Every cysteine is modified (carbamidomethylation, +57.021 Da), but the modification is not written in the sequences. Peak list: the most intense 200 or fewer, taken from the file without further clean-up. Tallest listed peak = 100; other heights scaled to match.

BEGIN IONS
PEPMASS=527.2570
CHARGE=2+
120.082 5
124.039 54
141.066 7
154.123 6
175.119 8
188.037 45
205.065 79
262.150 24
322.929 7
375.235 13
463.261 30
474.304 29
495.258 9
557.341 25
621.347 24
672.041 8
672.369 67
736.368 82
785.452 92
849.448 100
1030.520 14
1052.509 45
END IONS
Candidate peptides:
* GM(+15.99)LDM(+15.99)VISR [99%]
Modifications: oxidation on M2 and oxidation on M5 | Intensity explained: 72% | Cleavages seen: 7 of 8 | Precursor neutral mass: 1052.499 Da
Interpreted peaks: 141.066 [b2-CH4SO]; 175.119 [y1]; 205.065 [b2]; 262.150 [y2]; 375.235 [y3]; 474.304 [y4]; 495.258 [parent-CH4SO²⁺]; 557.341 [y5-CH4SO]; 621.347 [y5]; 672.369 [y6-CH4SO]; 736.368 [y6]; 785.452 [y7-CH4SO]; 849.448 [y7]

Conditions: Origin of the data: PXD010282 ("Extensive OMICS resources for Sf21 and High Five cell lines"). The study's record names Spodoptera frugiperda and Trichoplusia ni. Sample conditions: strain: High Five; material: cells; extract: tryptic peptides, high pH reversed-phase prefractionated; method: MaxQuant Andromeda peak list, HCD FTMS. Proteolysis was carried out with trypsin. Fragment m/z values are singly charged equivalents where a charge could be assigned, and as recorded otherwise.